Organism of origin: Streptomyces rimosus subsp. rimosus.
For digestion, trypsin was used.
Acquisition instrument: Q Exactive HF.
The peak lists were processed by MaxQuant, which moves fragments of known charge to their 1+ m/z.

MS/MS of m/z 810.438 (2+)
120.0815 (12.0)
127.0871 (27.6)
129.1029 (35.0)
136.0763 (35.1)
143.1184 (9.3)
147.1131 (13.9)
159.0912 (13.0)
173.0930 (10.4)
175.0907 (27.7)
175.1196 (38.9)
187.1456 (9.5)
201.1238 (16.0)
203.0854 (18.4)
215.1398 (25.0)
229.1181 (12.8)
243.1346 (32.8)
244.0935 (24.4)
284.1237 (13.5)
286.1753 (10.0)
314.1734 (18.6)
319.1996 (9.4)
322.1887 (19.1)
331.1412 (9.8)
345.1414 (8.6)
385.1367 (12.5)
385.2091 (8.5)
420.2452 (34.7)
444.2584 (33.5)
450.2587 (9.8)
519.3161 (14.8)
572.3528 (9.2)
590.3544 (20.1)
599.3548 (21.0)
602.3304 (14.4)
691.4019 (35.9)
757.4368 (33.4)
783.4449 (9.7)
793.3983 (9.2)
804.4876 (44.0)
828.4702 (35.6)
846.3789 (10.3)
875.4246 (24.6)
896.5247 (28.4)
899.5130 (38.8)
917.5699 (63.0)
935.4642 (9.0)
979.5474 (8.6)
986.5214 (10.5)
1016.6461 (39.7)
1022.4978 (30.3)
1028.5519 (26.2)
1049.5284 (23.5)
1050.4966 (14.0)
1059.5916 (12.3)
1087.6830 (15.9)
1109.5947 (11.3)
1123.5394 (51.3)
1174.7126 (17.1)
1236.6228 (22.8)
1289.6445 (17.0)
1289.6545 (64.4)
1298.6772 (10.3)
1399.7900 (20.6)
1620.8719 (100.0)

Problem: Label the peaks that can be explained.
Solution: 129.1029 y1-H2O, 147.1131 y1, 175.0907 a2, 203.0854 b2, 286.1753 int. LTA, 319.1996 y3, 331.1412 b3, 420.2452 y4, 519.3161 y5, 590.3544 y6, 691.4019 y7, 804.4876 y8, 917.5699 y9, 1016.6461 y10, 1087.6830 y11, 1174.7126 y12, 1399.7900 y14-H2O

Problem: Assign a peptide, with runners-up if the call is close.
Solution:
#1 AMQDSAVLLTAVTATK | 99%

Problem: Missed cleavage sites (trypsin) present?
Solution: None present.

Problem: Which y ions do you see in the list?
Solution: y1, y3, y4, y5, y6, y7, y8, y9, y10, y11 and y12.